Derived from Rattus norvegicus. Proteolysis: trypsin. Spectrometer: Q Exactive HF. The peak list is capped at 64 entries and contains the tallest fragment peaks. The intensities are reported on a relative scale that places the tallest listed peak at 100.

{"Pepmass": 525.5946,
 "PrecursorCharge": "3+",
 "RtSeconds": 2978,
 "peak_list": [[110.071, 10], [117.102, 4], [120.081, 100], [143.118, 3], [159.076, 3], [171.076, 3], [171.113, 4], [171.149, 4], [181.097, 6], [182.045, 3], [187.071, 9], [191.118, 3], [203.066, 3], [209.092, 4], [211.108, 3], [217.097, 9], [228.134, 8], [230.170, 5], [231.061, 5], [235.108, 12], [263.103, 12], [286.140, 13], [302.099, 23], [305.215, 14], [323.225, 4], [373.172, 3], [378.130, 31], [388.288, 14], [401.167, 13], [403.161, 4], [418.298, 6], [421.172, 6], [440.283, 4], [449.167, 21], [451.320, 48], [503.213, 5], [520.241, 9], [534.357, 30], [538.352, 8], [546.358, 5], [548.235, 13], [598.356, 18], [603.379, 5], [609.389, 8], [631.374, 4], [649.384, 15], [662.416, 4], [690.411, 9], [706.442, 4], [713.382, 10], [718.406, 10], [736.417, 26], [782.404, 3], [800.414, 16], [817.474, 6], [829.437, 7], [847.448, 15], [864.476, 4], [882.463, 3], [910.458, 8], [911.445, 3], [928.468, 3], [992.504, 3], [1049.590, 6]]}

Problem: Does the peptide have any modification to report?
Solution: Yes, record oxidation on M10 and a TMTpro tag on K11.

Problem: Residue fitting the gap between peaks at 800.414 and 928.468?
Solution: The spacing of 128.054 matches glutamine (Q), whose residue mass is 128.059.

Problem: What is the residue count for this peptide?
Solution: Residues: 11.

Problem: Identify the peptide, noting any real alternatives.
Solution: FDDAVVQSDM[Oxidation]K[TMTpro] (99%)

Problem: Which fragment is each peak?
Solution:
mz,ion
120.081,immonium F
451.320,y1
378.130,b3
534.357,y2-CH4SO
736.417,y4-CH4SO
302.099,internal DDA
449.167,b4
598.356,y2
800.414,y4
649.384,y3-CH4SO
305.215,tag ion
401.167,internal DDAV
548.235,b5
286.140,internal DAV
235.108,a2
263.103,b2
713.382,y3
520.241,a5
187.071,internal DA
910.458,y5-H2O
228.134,internal VQ
421.172,a4
231.061,internal DD
864.476,y5-CH4SO
171.113,internal AV
782.404,y4-H2O
159.076,internal DA-CO
911.445,y5-NH3
143.118,internal AV-CO
928.468,y5
203.066,internal SD

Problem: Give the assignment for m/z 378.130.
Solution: The signal at m/z 378.130 is annotated b3: the first 3 residues (FDD), charge 1+.